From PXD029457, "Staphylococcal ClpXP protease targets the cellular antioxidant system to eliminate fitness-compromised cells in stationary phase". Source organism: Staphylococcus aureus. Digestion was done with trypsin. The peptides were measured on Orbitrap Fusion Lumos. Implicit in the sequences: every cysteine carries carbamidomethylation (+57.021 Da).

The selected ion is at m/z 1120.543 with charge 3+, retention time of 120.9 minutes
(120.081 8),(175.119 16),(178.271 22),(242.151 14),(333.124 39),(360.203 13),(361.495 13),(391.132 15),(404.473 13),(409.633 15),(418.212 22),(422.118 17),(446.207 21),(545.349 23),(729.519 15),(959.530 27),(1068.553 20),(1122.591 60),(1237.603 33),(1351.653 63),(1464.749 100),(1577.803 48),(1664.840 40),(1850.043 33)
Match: MSNLCTEIFQLQETSIINDYGIEDEIKR
P(correct): 90%
Mods: only the fixed ones
Explained intensity: 80%
Order not shown by the fragments: M1-N3, C5-Q10, L11-T14, G21-D24, E25-K27
Marked peaks:
immonium F	120.081
y1	175.119
QL internal	242.151
b3	333.124
CTE internal	391.132
a4	418.212
b4	446.207
y4	545.349
y8	959.530
y18^2	1068.553
y9	1122.591
y10	1237.603
y11	1351.653
y12	1464.749
y13	1577.803
y14	1664.840